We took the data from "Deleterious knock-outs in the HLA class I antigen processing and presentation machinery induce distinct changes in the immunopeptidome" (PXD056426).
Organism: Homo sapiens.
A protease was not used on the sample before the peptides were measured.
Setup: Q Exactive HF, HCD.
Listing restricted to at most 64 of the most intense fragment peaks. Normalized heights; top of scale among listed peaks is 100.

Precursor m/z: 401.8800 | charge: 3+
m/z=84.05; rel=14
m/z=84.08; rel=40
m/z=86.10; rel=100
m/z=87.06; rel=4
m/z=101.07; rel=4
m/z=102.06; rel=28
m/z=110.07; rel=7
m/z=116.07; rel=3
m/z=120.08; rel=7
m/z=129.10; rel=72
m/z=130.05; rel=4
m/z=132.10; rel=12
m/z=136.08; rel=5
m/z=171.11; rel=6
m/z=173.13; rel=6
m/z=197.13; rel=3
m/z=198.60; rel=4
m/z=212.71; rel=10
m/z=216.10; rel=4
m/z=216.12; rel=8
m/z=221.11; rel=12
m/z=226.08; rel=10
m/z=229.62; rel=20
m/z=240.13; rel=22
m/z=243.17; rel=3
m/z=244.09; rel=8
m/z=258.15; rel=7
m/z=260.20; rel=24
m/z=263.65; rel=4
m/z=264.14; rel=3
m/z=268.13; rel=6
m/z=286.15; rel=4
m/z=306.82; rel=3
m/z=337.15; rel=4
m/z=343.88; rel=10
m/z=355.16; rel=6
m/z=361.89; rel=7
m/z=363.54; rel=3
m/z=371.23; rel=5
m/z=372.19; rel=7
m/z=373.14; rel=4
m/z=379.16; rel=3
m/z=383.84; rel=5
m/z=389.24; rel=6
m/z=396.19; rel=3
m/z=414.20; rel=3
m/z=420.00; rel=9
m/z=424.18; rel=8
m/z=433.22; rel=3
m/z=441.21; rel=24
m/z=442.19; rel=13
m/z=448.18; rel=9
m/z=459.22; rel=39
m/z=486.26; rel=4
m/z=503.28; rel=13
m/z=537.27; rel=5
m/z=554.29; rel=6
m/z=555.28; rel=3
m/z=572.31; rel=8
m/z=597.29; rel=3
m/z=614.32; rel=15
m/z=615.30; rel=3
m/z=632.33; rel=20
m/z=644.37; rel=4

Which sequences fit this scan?
1) KENSLENEKL | 99%

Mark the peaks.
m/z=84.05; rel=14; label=imm E-H2O
m/z=84.08; rel=40; label=imm K-NH3
m/z=86.10; rel=100; label=imm L/I
m/z=87.06; rel=4; label=imm N
m/z=101.07; rel=4; label=n/a
m/z=102.06; rel=28; label=imm E
m/z=110.07; rel=7; label=n/a
m/z=116.07; rel=3; label=n/a
m/z=120.08; rel=7; label=n/a
m/z=129.10; rel=72; label=n/a
m/z=130.05; rel=4; label=n/a
m/z=132.10; rel=12; label=y1
m/z=136.08; rel=5; label=n/a
m/z=171.11; rel=6; label=n/a
m/z=173.13; rel=6; label=n/a
m/z=197.13; rel=3; label=n/a
m/z=198.60; rel=4; label=n/a
m/z=212.71; rel=10; label=n/a
m/z=216.10; rel=4; label=internal EN-CO
m/z=216.12; rel=8; label=n/a
m/z=221.11; rel=12; label=b4-H2O++
m/z=226.08; rel=10; label=internal EN-H2O
m/z=229.62; rel=20; label=n/a
m/z=240.13; rel=22; label=b2-H2O
m/z=243.17; rel=3; label=y2-NH3
m/z=244.09; rel=8; label=internal EN
m/z=258.15; rel=7; label=b2
m/z=260.20; rel=24; label=y2
m/z=263.65; rel=4; label=n/a
m/z=264.14; rel=3; label=n/a
m/z=268.13; rel=6; label=n/a
m/z=286.15; rel=4; label=n/a
m/z=306.82; rel=3; label=n/a
m/z=337.15; rel=4; label=n/a
m/z=343.88; rel=10; label=n/a
m/z=355.16; rel=6; label=b3-NH3
m/z=361.89; rel=7; label=n/a
m/z=363.54; rel=3; label=n/a
m/z=371.23; rel=5; label=y3-H2O
m/z=372.19; rel=7; label=b3
m/z=373.14; rel=4; label=internal ENE
m/z=379.16; rel=3; label=n/a
m/z=383.84; rel=5; label=n/a
m/z=389.24; rel=6; label=y3
m/z=396.19; rel=3; label=n/a
m/z=414.20; rel=3; label=n/a
m/z=420.00; rel=9; label=n/a
m/z=424.18; rel=8; label=n/a
m/z=433.22; rel=3; label=n/a
m/z=441.21; rel=24; label=b4-H2O
m/z=442.19; rel=13; label=b4-NH3
m/z=448.18; rel=9; label=n/a
m/z=459.22; rel=39; label=b4
m/z=486.26; rel=4; label=y4-NH3
m/z=503.28; rel=13; label=y4
m/z=537.27; rel=5; label=n/a
m/z=554.29; rel=6; label=b5-H2O
m/z=555.28; rel=3; label=b5-NH3
m/z=572.31; rel=8; label=b5
m/z=597.29; rel=3; label=n/a
m/z=614.32; rel=15; label=y5-H2O
m/z=615.30; rel=3; label=y5-NH3
m/z=632.33; rel=20; label=y5
m/z=644.37; rel=4; label=n/a

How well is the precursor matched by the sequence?
Using the theoretical m/z of 401.8787, one obtains an error of +3.2 ppm.

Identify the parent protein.
Glomulin (GLMN, Q92990), residues 195 to 204.